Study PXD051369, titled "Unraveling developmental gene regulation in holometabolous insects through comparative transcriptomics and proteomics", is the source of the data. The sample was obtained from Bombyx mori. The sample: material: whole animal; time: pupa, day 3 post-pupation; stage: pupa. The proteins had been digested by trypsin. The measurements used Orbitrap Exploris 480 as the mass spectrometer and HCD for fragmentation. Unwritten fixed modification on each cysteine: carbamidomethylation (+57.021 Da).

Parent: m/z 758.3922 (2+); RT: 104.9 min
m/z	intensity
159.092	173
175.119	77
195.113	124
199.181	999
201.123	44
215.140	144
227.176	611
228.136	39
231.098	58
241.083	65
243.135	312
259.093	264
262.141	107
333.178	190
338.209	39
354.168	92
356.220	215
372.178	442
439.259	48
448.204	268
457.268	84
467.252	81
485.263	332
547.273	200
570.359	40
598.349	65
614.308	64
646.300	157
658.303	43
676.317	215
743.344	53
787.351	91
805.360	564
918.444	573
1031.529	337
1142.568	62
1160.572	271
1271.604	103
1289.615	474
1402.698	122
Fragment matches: y2 = 262.141, y3 = 333.178, y4 = 448.204, y5 = 547.273, y6 = 676.317, y7 = 805.360, y8 = 918.444, y9 = 1031.529, y10 = 1160.572, y11 = 1289.615, y12 = 1402.698, b2 = 227.176, b3 = 356.220, b4 = 485.263, b5 = 598.349, y6-18 = 658.303, y7-18 = 787.351, y10-18 = 1142.568, y11-18 = 1271.604, b3-18 = 338.209, b4-18 = 467.252, a2 = 199.181, a4 = 457.268, LE-28 internal = 215.140, EE-28 internal = 231.098, EE-18 internal = 241.083, LE internal = 243.135, EE internal = 259.093, LEE-18 internal = 354.168, LEE internal = 372.178
Sequence: ILEELIEEVDADK, 0.99
Modified residues: none
Elemental formula: C66H110N14O26
Monoisotopic mass: 1514.7716 Da
Mass error: -1.1 ppm
Matched intensity: 90%
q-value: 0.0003
Order taken from the database: D12-K13